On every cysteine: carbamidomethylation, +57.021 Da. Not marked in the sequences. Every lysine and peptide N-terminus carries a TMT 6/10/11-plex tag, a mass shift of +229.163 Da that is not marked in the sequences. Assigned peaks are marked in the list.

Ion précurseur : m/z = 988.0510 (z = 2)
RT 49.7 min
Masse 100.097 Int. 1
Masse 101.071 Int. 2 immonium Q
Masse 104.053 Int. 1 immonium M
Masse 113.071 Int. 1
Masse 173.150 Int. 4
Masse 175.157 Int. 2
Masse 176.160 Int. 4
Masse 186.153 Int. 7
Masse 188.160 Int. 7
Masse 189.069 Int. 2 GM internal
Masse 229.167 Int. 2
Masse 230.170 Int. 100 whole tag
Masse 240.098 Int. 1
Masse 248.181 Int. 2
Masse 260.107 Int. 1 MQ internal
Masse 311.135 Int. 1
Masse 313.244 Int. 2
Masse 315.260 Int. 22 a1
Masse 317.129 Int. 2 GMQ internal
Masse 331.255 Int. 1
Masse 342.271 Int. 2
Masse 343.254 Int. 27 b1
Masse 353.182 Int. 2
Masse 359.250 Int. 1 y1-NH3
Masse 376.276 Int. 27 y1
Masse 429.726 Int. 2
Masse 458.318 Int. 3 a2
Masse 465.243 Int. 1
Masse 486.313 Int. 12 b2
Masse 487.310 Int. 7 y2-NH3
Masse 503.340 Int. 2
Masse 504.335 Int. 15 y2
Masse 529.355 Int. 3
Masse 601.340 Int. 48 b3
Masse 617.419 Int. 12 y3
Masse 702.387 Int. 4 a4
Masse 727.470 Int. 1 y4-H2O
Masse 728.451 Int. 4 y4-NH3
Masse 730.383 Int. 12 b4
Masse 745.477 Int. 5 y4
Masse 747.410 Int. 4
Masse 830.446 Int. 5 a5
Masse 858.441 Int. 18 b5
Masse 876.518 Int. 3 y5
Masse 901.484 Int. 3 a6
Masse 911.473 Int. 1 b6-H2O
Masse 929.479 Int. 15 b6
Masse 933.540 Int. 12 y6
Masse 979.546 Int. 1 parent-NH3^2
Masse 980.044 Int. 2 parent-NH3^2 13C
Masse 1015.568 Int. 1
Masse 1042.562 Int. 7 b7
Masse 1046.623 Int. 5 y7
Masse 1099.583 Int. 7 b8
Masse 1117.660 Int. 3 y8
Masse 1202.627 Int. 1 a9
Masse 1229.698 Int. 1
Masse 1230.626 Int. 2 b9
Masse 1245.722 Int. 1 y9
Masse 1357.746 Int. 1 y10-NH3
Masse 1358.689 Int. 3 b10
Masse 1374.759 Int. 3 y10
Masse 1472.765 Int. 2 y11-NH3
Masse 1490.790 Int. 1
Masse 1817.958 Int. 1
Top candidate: IE(+14.02)DEQALGMQLQK - good
Theoretical neutral mass: 1974.0862 Da
Backbone bonds with an ion: 12 of 12
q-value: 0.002
Measured neutral mass: 1974.087 Da

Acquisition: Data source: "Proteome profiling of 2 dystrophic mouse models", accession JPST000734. The sample is from Mus musculus. The sample: strain: C57BL/6 background; material: tibialis anterior muscle; health: mixed: healthy and Duchenne muscular dystrophy models; time: 80 weeks of age; multiplexed genotypes: wild type, mdx, mdx52 (3 mice each); fraction: IEF fraction 38. Proteins were digested with trypsin. The peptide ions were fragmented by HCD; the mass spectrometer was Q Exactive.